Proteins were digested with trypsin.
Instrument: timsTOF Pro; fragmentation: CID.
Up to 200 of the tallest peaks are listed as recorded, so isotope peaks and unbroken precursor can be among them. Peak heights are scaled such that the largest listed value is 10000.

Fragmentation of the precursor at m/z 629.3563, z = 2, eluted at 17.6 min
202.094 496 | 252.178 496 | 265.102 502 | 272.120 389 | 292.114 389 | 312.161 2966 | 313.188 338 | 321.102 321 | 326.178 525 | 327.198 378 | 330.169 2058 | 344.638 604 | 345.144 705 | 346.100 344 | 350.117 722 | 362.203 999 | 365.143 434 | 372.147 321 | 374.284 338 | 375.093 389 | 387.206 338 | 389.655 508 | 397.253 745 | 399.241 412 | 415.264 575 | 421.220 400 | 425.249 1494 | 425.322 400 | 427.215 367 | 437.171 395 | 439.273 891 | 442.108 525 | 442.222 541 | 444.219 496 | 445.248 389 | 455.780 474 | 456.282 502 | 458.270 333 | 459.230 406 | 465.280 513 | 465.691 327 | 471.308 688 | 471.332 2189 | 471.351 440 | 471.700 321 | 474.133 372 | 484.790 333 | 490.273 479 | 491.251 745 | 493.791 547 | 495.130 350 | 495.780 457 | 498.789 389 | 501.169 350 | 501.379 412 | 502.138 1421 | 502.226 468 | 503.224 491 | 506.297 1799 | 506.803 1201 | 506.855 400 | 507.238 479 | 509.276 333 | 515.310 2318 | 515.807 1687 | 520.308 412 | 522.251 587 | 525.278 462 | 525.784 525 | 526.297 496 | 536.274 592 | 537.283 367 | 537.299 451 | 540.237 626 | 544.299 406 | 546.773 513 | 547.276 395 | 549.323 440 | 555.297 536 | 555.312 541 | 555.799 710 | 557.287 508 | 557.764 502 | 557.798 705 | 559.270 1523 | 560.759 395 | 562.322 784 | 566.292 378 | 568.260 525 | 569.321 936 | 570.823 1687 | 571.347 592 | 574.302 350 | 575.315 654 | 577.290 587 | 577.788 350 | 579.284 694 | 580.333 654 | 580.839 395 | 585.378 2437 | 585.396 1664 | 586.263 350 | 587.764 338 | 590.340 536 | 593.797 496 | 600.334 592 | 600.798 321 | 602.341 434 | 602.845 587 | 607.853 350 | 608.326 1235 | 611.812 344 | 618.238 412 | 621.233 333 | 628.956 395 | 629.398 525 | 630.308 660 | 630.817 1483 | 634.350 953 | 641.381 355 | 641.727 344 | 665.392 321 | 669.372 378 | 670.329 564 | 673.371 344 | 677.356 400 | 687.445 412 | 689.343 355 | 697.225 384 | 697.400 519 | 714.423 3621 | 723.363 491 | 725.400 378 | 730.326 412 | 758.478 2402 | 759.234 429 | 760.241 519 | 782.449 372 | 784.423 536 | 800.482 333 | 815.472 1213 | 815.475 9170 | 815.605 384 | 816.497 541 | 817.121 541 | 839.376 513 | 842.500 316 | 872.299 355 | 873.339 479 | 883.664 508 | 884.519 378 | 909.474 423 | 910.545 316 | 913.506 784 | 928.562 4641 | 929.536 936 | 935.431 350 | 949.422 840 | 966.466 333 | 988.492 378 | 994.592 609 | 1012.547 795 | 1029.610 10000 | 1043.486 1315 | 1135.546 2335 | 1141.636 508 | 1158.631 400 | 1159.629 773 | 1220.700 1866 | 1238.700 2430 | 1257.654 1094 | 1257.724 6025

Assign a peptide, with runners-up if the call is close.
VETLTENPKVK (confident, 99%)

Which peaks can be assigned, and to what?
374.284 [y3+ +KVK]; 471.332 [y4+ +P]; 585.378 [y5+ +N]; 714.423 [y6+ +E]; 815.472 [y7+ +T]; 928.562 [y8+ +L]; 1029.610 [y9+ +T]; 515.310 [y9++]; 1158.631 [y10+ +E]; 330.169 [b3+ +VET]; 544.299 [b5+ +LT]; 1012.547 [b9+]; 697.400 [y6-NH3+]; 399.241 [y7-H2O++]; 910.545 [y8-H2O+]; 455.780 [y8-H2O++]; 506.297 [y9-H2O++]; 1141.636 [y10-NH3+]; 570.823 [y10-H2O++]; 312.161 [b3-H2O+]; 425.249 [b4-H2O+]; 526.297 [b5-H2O+]; 1257.724 [precursor+]; 345.144 [int. TEN]; 439.273 [int. NPKV]; 456.282 [y8-H2O++ iso1]; 506.803 [y9-H2O++ iso1]; 515.807 [y9++ iso1]

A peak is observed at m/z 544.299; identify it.
The ion b5+ gives the peak at m/z 544.299; it corresponds to the first 5 residues (VETLT), charge 1+.

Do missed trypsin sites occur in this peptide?
missed=1; after K9.